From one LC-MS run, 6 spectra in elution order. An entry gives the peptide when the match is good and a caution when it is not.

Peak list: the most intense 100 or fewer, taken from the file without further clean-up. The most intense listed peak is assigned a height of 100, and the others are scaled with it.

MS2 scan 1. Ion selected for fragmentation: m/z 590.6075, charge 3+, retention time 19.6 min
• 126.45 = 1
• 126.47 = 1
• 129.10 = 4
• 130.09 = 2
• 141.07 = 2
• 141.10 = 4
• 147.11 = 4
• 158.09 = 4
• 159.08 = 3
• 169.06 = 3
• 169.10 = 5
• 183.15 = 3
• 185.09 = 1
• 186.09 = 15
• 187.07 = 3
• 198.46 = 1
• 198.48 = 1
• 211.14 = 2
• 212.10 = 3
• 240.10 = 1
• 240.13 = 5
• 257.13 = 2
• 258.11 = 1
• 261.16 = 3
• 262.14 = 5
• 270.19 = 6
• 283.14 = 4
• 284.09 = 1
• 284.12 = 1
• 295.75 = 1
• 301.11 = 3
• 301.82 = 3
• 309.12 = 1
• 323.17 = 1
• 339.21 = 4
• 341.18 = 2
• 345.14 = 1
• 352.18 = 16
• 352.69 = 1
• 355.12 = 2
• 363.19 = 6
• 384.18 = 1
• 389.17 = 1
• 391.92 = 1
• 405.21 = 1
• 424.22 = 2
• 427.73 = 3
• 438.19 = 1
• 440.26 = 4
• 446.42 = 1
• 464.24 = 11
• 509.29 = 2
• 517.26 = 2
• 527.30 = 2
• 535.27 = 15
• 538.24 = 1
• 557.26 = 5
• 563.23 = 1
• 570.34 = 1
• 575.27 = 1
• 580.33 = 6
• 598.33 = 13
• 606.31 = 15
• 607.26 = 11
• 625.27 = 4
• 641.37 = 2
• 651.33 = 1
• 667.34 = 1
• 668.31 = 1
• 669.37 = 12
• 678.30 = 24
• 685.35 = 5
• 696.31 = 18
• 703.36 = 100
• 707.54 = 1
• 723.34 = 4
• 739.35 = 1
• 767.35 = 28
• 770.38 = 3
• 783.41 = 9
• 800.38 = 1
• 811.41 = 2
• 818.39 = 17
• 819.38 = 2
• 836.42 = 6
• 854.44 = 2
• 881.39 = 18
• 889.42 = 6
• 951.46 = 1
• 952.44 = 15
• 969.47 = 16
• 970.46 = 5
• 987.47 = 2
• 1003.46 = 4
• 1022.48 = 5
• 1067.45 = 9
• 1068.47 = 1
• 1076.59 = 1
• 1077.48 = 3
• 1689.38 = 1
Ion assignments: 147.11 y1 +K, 262.14 y2 +D, 363.19 y3 +T, 464.24 y4 +T, 535.27 y5 +A, 606.31 y6 +A, 703.36 y7 +P, 352.18 y7++, 818.39 y8 +D, 889.42 y9 +A, 1003.46 y10 +N, 270.19 b2 +RL, 538.24 b4 +S(ph)T, 625.27 b5 +S, 696.31 b6 +A, 767.35 b7 +A, 384.18 b7++, 881.39 b8 +N, 1067.45 b10 +AD, 129.10 y1-H2O, 130.09 y1-NH3, 517.26 y5-H2O, 685.35 y7-H2O, 800.38 y8-H2O, 339.21 b3-H3PO4, 440.26 b4-H3PO4, 527.30 b5-H3PO4, 607.26 b5-H2O, 598.33 b6-H3PO4, 678.30 b6-H2O, 669.37 b7-H3PO4, 783.41 b8-H3PO4, 854.44 b9-H3PO4, 427.73 b9-H3PO4++, 969.47 b10-H3PO4, 668.31 a6, 739.35 a7, 141.07 internal SA-H2O, 141.10 internal PA-CO, 158.09 internal AN-CO, 159.08 internal SA, 169.10 internal PA, 186.09 internal AN, 187.07 internal AD, 240.13 internal PAA, 257.13 internal AAN, 284.12 internal ADP, 301.11 internal NAD, 341.18 internal PAAT, 389.17 internal ATTD, 557.26 internal PAATTD, 352.69 y7++ 13C
Best candidate: RLS(ph)TSAANADPAATTDK
Chance of being right: 0.90
Alternatives: RLST(ph)SAANADPAATTDK - 0.05
The fragments leave the site open.
Share of listed intensity explained: 81%
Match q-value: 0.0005
Source protein: Uncharacterized protein (SMACR_01839, A0A8S9A0M4)
Residues whose order the peaks leave open: R1-L2, S3-T4

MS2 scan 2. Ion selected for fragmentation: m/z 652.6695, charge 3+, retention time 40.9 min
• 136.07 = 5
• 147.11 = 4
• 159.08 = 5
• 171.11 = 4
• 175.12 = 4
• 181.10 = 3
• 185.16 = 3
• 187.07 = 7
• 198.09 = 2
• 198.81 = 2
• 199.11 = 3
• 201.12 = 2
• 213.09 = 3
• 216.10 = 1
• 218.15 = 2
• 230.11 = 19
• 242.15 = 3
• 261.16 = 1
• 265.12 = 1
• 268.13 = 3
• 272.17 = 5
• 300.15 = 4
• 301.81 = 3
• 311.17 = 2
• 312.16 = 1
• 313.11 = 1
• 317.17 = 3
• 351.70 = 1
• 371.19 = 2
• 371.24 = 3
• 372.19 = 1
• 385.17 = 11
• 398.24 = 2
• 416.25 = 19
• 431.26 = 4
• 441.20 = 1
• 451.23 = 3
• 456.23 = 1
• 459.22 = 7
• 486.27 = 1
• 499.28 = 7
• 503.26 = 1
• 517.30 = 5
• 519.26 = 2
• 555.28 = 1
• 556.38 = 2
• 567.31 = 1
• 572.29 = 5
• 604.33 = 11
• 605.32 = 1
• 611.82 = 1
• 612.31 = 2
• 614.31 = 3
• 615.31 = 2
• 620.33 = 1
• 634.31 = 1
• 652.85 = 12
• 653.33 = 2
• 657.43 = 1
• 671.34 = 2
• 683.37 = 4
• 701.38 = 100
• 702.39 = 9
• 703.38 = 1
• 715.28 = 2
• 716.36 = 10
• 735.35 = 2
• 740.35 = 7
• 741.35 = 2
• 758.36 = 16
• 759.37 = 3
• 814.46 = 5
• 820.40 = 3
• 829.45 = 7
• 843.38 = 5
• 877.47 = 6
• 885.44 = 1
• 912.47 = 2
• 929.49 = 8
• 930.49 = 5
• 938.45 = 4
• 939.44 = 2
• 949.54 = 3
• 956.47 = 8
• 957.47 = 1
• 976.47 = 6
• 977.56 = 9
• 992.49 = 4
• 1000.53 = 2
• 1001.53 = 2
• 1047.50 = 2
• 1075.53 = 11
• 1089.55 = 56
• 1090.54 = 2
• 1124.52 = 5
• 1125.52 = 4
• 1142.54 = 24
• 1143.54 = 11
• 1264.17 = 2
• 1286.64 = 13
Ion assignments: 147.11 y1 +K, 218.15 y2 +A, 416.25 y4 +PT, 517.30 y5 +T, 604.33 y6 +S, 701.38 y7 +P, 814.46 y8 +L, 929.49 y9 +D, 1000.53 y10 +A, 187.07 b2 +DA, 300.15 b3 +L, 499.28 b5 +KA, 614.31 b6 +N(deam), 671.34 b7 +G, 758.36 b8 +S, 956.47 b10 +PT, 1142.54 b12 +AD, 201.12 y2-NH3, 398.24 y4-H2O, 683.37 y7-H2O, 912.47 y9-NH3, 820.40 y17-NH3++, 740.35 b8-H2O, 938.45 b10-H2O, 939.44 b10-NH3, 1124.52 b12-H2O, 159.08 a2, 171.11 internal PT-CO, 181.10 internal PT-H2O, 199.11 internal PT, 371.19 internal TPTA, 372.19 internal KAN(deam)G, 385.17 internal PTAD, 555.28 internal PSTPTA, 615.31 b6 13C, 702.39 y7 13C, 741.35 b8-H2O 13C, 759.37 b8 13C, 957.47 b10 13C, 1125.52 b12-H2O 13C, 1143.54 b12 13C
Best candidate: DALKAN(deam)GSPTADLPSTPTAK
Chance of being right: 0.98
Share of listed intensity explained: 54%
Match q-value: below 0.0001
Source protein: Endonuclease/exonuclease/phosphatase domain-containing protein (SMACR_03068, A0A8S8ZVZ4)
Residues whose order the peaks leave open: D1-A2, K4-A5, P9-T10, P17-T18

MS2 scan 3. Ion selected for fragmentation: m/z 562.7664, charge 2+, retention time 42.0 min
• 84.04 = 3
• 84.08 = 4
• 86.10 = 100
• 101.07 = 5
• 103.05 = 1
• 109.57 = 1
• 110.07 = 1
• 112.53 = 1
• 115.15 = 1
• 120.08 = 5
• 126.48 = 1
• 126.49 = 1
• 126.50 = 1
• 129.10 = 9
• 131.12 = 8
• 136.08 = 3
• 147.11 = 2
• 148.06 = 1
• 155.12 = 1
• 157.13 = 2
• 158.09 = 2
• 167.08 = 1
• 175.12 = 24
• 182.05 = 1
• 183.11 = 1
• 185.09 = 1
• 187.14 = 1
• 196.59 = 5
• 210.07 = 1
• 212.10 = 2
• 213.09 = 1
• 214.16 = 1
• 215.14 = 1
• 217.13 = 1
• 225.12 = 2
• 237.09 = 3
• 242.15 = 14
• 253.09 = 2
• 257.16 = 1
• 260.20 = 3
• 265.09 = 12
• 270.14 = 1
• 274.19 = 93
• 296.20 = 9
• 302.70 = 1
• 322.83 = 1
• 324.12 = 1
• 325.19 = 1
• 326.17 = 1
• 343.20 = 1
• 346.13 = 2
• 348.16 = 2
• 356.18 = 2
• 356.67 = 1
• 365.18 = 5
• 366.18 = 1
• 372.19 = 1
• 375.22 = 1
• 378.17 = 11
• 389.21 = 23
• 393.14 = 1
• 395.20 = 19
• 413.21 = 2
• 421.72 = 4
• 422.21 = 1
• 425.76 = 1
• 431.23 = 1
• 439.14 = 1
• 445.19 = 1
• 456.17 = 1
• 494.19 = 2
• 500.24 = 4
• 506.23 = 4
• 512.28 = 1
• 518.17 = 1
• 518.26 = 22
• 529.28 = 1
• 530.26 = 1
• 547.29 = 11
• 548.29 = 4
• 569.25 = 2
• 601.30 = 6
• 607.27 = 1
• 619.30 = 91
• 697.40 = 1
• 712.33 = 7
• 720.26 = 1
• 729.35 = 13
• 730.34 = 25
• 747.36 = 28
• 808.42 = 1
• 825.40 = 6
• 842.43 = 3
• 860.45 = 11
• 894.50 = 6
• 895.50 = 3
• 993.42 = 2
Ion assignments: 175.12 y1 +R, 274.19 y2 +V, 389.21 y3 +D, 518.26 y4 +E, 619.30 y5 +T, 747.36 y6 +Q, 860.45 y7 +L, 265.09 b2 +LC(triox), 378.17 b3 +L, 506.23 b4 +Q, 607.27 b5 +T, 158.09 y1-NH3, 257.16 y2-NH3, 372.19 y3-NH3, 500.24 y4-H2O, 601.30 y5-H2O, 729.35 y6-H2O, 730.34 y6-NH3, 365.18 y6-H2O++, 842.43 y7-H2O, 421.72 y7-H2O++, 422.21 y7-NH3++, 237.09 a2, 214.16 internal LQ-CO, 242.15 internal LQ, 325.19 internal LQT-H2O, 343.20 internal LQT, 346.13 internal TED, 393.14 internal C(triox)LQ, 445.19 internal TEDV, 494.19 internal C(triox)LQT, 84.04 Imm-E-H2O, 86.10 Imm-L/I, 101.07 Imm-Q
Best candidate: LC(triox)LQTEDVR
Chance of being right: 0.90
Share of listed intensity explained: 77%
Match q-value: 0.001
Source protein: NmrA-like domain-containing protein (SMACR_07474, A0A8S8ZJ84)
Residues whose order the peaks leave open: L1-C2

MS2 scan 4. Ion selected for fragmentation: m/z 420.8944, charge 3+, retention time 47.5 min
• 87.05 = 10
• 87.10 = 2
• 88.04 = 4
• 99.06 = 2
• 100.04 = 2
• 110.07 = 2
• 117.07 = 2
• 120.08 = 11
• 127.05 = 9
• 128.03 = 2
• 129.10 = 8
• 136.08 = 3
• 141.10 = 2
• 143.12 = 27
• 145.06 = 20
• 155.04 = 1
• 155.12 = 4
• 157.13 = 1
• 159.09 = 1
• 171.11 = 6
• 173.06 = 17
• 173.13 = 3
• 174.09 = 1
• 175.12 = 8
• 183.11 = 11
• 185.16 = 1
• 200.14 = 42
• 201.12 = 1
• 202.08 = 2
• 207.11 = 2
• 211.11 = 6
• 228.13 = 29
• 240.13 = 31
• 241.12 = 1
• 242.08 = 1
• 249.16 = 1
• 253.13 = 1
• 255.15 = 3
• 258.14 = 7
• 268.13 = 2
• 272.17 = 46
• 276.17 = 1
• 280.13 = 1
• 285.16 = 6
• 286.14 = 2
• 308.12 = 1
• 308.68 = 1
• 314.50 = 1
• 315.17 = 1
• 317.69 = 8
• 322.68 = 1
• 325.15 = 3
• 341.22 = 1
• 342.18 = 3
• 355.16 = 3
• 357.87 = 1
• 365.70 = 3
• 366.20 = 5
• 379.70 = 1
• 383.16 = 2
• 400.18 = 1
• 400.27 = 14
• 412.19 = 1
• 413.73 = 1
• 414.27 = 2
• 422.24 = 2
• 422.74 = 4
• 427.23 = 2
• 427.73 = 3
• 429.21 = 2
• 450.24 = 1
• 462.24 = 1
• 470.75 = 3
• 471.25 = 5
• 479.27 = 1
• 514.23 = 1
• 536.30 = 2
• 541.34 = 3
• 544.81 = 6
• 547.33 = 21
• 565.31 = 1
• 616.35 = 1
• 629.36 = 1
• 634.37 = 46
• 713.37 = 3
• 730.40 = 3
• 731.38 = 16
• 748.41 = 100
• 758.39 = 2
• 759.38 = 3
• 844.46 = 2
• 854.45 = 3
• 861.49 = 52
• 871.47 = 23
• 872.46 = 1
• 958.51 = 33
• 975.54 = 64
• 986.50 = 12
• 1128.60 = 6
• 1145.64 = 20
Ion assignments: 175.12 y1 +R, 272.17 y2 +P, 400.27 y3 +K, 547.33 y4 +F, 634.37 y5 +S, 317.69 y5++, 748.41 y6 +N, 861.49 y7 +L, 975.54 y8 +N, 544.81 y9++ +L, 1145.64 y10 +G, 173.06 b2 +N(deam)G, 286.14 b3 +L, 400.18 b4 +N, 255.15 y2-NH3, 616.35 y5-H2O, 308.68 y5-H2O++, 730.40 y6-H2O, 731.38 y6-NH3, 365.70 y6-H2O++, 366.20 y6-NH3++, 844.46 y7-NH3, 422.74 y7-NH3++, 958.51 y8-NH3, 479.27 y8-H2O++, 536.30 y9-NH3++, 155.04 b2-H2O, 268.13 b3-H2O, 383.16 b4-NH3, 88.04 a1, 145.06 a2, 258.14 a3, 143.12 internal GL-CO, 171.11 internal GL, 174.09 internal NS-CO, 200.14 internal LN-CO, 202.08 internal NS, 228.13 internal LN, 276.17 internal FK, 285.16 internal GLN, 315.17 internal LNS, 341.22 internal LNL, 342.18 internal NLN, 429.21 internal NLNS, 120.08 Imm-F
Best candidate: N(deam)GLNLNSFKPR
Chance of being right: 0.95
Share of listed intensity explained: 76%
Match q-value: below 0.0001
Source protein: Amino acid permease/ SLC12A domain-containing protein (SMACR_07244, A0A8S8ZL25)
Residues whose order the peaks leave open: none

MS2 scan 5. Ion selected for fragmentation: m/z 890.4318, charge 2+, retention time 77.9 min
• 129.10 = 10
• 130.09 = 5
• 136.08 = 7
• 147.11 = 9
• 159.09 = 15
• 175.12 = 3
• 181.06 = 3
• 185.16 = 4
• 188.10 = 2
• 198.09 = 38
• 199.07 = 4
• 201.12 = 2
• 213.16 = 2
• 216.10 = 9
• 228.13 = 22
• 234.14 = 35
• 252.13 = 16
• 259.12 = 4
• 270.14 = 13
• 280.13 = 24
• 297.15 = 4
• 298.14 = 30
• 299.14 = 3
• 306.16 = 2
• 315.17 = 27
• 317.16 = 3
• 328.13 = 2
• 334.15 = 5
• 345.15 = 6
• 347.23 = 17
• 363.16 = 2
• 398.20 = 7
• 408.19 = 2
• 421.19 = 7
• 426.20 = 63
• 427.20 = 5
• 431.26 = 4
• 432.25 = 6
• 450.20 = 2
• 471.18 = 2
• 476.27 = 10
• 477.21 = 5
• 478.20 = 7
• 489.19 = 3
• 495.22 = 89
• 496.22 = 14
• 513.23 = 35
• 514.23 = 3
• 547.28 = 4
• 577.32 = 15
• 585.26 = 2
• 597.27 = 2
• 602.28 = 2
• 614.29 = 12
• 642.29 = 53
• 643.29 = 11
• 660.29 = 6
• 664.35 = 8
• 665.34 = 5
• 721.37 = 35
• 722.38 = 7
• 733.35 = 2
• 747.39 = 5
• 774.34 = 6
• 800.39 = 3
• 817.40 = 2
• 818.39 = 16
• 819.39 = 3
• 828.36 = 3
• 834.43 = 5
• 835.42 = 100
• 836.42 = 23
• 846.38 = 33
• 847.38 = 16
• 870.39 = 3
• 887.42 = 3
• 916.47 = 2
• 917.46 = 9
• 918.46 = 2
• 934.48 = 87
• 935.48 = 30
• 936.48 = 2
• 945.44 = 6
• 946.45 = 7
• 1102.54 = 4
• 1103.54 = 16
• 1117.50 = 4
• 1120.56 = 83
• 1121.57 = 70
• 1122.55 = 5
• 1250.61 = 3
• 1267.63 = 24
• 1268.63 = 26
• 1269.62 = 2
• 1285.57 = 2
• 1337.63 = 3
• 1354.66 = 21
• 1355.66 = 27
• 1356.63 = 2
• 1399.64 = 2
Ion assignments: 147.11 y1 +K, 234.14 y2 +S, 347.23 y3 +I, 476.27 y4 +E, 577.32 y5 +T, 664.35 y6 +S, 721.37 y7 +G, 835.42 y8 +N, 934.48 y9 +V, 1120.56 y10 +W, 1267.63 y11 +F, 1354.66 y12 +S, 199.07 b2 +(pyro)-ES, 298.14 b3 +V, 426.20 b4 +Q, 513.23 b5 +S, 660.29 b6 +F, 846.38 b7 +W, 945.44 b8 +V, 129.10 y1-H2O, 130.09 y1-NH3, 817.40 y8-H2O, 818.39 y8-NH3, 916.47 y9-H2O, 917.46 y9-NH3, 1102.54 y10-H2O, 1103.54 y10-NH3, 1250.61 y11-NH3, 1337.63 y12-NH3, 733.35 y13-NH3++, 181.06 b2-H2O, 280.13 b3-H2O, 408.19 b4-H2O, 495.22 b5-H2O, 642.29 b6-H2O, 828.36 b7-H2O, 270.14 a3, 398.20 a4, 188.10 internal QS-CO, 198.09 internal QS-H2O, 201.12 internal IS, 216.10 internal QS, 228.13 internal VQ, 297.15 internal SVQ-H2O, 306.16 internal FW-CO, 315.17 internal SVQ, 334.15 internal FW, 345.15 internal QSF-H2O, 363.16 internal QSF, 421.19 internal SFW, 159.09 Imm-W, 299.14 b3 13C, 427.20 b4 13C, 496.22 b5-H2O 13C, 514.23 b5 13C, 643.29 b6-H2O 13C, 722.38 y7 13C, 819.39 y8-NH3 13C, 836.42 y8 13C, 847.38 b7 13C, 918.46 y9-NH3 13C, 935.48 y9 13C, 1121.57 y10 13C, 1268.63 y11 13C, 1355.66 y12 13C
Best candidate: (pyro)-ESVQSFWVNGSTEISK
Chance of being right: 0.75

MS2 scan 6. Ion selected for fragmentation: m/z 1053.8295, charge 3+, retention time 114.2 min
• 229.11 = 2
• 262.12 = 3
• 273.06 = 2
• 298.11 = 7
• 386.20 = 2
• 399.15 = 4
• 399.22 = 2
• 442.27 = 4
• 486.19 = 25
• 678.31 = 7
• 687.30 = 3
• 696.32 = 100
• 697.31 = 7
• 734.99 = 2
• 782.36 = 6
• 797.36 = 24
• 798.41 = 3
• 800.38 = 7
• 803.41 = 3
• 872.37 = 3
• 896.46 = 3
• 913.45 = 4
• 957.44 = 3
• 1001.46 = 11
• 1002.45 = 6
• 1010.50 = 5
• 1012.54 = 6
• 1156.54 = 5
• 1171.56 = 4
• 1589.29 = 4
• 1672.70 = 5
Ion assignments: 298.11 y2 +C(triox)K, 399.15 y3 +T, 486.19 y4 +S, 696.32 y6 +PL, 797.36 y7 +T, 1001.46 y9 +GF, 1171.56 y11 +GI, 386.20 b5, 687.30 b8 +GDE, 800.38 b9 +I, 913.45 b10 +L, 1156.54 b12 +NE, 678.31 y6-H2O, 782.36 b9-H2O, 1010.50 b11-NH3
Best candidate: VSAGAGDEILNEADVDDIGFGIGFTPLSTC(triox)K
Chance of being right: 0.40

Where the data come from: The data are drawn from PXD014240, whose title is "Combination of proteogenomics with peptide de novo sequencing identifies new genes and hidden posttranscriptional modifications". The sample material stems from Sordaria macrospora. Sample details: strain: R19027 (wild type); genotype: wild type; genome: PRJNA391581; material: mycelium; time: 7 days; medium: BMM liquid medium; method: trypsin digestion, pH 8. The protein sample was treated with trypsin for digestion.